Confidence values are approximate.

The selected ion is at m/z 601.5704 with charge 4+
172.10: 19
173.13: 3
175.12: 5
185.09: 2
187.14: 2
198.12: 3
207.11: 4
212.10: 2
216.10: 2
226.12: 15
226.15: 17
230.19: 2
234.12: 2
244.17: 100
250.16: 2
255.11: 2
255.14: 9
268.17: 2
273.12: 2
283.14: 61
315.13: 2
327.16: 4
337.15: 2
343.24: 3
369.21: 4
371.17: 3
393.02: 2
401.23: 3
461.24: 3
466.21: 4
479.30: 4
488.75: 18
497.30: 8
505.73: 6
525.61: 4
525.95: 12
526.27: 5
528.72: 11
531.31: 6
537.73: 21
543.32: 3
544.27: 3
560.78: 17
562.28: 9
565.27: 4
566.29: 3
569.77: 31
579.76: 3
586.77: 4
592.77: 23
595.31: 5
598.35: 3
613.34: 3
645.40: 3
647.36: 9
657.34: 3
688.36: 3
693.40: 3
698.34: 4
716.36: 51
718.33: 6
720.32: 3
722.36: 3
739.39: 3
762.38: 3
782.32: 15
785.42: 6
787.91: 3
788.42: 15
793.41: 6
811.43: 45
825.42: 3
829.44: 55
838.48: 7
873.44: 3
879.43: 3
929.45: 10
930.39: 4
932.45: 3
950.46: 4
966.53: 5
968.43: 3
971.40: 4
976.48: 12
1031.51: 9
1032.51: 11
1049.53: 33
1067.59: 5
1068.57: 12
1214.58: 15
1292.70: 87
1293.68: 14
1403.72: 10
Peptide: SGSTKTPGLPGQPQTQGHLSTVPK
Confidence: secure
Modifications: none
Mass error: -1.2 ppm
Bonds covered: 12 of 23
Source protein: Uncharacterized protein (SMACR_08204, A0A8S8ZES2)
Ions assigned: 244.17 y2 | 343.24 y3 | 531.31 y5 | 838.48 y8 | 966.53 y9 | 1067.59 y10 | 1292.70 y12 | 739.39 y14 2+ | 787.91 y15 2+ | 525.61 y15 3+ | 461.24 b5 | 562.28 b6 | 716.36 b8 | 829.44 b9 | 226.15 y2-H2O | 1403.72 y13-NH3 | 315.13 b4-H2O | 544.27 b6-H2O | 698.34 b8-H2O | 811.43 b9-H2O | 198.12 internal-QP-CO | 226.12 internal-QP | 268.17 internal-PGL | 283.14 internal-PGQ | 327.16 internal-PQT | 369.21 internal-TPGL

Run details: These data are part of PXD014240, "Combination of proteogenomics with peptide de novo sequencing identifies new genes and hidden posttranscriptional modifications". Organism of origin: Sordaria macrospora. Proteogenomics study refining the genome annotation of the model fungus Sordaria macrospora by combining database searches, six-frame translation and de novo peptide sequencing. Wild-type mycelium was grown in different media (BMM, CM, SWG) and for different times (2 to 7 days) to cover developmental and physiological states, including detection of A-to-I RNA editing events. Experimental condition: strain: R19027 (wild type); genotype: wild type; genome: PRJNA391581; material: mycelium; time: 7 days; medium: BMM liquid medium; method: trypsin digestion, pH 8. The protein sample was treated with trypsin for digestion.